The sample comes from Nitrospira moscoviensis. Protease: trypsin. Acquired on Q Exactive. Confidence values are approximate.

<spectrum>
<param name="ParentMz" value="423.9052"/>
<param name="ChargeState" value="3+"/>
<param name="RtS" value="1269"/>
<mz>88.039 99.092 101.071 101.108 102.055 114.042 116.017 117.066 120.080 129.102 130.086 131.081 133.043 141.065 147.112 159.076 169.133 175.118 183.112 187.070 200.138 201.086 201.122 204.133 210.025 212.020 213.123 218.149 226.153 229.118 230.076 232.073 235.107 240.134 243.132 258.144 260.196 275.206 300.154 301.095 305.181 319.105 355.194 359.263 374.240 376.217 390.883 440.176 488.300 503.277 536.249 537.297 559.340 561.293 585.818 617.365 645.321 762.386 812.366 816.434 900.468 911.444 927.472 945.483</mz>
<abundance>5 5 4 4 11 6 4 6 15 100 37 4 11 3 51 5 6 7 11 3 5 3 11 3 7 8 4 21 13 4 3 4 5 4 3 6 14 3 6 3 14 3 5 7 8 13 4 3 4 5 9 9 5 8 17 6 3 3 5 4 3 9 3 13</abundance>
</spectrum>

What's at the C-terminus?
Residue: lysine (K).

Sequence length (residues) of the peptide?
11 residues in total.

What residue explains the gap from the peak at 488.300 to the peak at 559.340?
Between the peaks lies a gap of 71.040, matching alanine (A), for which the residue mass is 71.037.

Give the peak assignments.
ion	m/z
y1	147.112
y2	260.196
y3	359.263
y4	488.300
y5	559.340
y7	816.434
y8	945.483
y9^2+	537.297
y10^2+	585.818
y10^3+	390.883
b8	911.444
y1-H2O	129.102
y1-NH3	130.086
y8-H2O	927.472
a2	169.133
internal AEV	300.154
internal PKE	355.194
imm. Q	101.071
imm. K	101.108
imm. E	102.055

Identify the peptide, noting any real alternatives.
VPKEQEAEVLK
Match confidence: almost certain, 99%